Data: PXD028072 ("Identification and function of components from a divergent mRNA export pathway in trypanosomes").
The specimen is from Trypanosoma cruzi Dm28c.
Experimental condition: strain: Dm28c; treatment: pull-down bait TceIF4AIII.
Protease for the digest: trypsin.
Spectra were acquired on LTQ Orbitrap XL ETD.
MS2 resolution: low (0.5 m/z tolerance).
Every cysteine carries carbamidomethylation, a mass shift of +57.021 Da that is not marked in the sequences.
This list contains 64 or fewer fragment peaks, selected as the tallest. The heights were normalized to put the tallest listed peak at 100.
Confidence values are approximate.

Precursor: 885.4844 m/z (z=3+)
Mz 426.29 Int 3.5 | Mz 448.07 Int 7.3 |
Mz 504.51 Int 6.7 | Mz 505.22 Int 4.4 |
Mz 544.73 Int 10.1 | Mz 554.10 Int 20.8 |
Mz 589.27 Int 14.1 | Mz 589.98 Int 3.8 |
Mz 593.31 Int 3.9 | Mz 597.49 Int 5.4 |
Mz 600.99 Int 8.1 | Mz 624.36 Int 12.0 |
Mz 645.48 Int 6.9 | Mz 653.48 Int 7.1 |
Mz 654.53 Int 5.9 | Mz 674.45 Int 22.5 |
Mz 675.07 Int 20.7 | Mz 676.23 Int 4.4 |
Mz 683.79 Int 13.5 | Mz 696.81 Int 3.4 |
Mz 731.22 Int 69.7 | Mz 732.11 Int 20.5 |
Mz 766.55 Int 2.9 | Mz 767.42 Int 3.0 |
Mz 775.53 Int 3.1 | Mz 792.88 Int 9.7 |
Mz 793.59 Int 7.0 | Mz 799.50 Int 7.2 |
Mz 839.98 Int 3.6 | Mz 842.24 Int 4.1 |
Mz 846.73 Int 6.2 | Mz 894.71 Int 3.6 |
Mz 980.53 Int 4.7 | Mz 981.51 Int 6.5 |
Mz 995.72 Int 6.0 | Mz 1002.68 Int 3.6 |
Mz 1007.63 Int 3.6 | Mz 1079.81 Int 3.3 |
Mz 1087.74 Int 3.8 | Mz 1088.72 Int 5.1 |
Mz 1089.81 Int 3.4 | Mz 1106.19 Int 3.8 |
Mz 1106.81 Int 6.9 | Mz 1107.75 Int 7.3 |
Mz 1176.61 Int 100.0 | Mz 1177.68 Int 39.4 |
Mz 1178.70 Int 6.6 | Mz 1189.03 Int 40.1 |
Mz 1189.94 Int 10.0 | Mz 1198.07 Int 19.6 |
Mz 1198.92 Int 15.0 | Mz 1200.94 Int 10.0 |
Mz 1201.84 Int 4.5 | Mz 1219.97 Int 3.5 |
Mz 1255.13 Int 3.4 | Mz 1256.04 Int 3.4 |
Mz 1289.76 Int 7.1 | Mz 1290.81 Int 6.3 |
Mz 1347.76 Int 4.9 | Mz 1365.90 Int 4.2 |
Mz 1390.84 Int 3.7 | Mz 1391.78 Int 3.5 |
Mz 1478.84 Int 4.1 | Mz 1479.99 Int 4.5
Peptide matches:
* M(ox)IPPLQVVLVSATLPVDVLEM(ox)TEK (prob. 0.99)
Modifications: oxidation on M1 and oxidation on M21
Calculated monoisotopic mass: 2653.4322 Da
Precursor mass error: -0.3 ppm
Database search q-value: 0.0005
From protein: Probable eukaryotic initiation factor 4A (TCDM_08391, V5ASE8)
Taxon: Trypanosoma cruzi
Peaks accounted for: b10^2+ = 554.10 | y10^2+ = 589.27 | b12-H2O^2+ or b12-NH3^2+ = 624.36 | y5 = 653.48 | b13-H2O^2+ = 674.45 | b13^2+ = 683.79 | b14-H2O^2+ or y13^2+ = 731.22 | b8 = 894.71 | y8 = 980.53 | b9 = 1007.63 | b10-H2O = 1088.72 | b10 = 1106.81 | y10 = 1176.61 | y10 iso1 = 1177.68 | y22^2+ = 1198.07 | y11 = 1289.76 | y11 iso1 = 1290.81 | b13 = 1365.90 | y12 = 1390.84 | y12 iso1 = 1391.78 | b14 = 1478.84 | b14 iso1 = 1479.99